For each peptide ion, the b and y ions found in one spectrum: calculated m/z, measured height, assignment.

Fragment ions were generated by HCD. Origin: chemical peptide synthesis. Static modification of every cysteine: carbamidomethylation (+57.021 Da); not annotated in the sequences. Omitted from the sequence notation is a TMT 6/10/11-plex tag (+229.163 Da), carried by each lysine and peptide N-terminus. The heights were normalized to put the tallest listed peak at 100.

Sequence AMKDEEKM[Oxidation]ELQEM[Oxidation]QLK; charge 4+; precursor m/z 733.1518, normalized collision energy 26
[376.276,50] "y1"
[452.770,50] "b4++"
[679.704,50] "b11+++"
[722.718,100] "b12+++"
[814.416,50] "b14+++"

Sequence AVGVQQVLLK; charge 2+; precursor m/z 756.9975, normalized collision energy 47
[301.207,100] "b1"
[376.276,61] "y1"
[400.276,49] "b2"
[457.297,89] "b3"
[489.360,25] "y2"
[556.366,40] "b4"
[602.444,18] "y3"
[684.424,37] "b5"
[812.483,33] "b6"
[911.551,9] "b7"
[1024.635,4] "b8"

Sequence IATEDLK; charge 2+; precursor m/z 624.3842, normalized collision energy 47
[343.254,93] "b1"
[376.276,100] "y1"
[414.291,57] "b2"
[489.360,76] "y2"
[515.339,19] "b3"
[604.387,13] "y3"
[644.382,11] "b4"
[733.429,9] "y4"
[759.409,49] "b5"
[834.477,12] "y5"
[905.514,14] "y6"

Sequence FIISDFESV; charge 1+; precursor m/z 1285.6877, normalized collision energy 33
[377.239,77] "b1"
[490.323,100] "b2"
[603.407,66] "b3"
[690.439,23] "b4"
[805.466,100] "b5"
[952.534,25] "b6"
[1081.577,32] "b7"
[1168.609,12] "b8"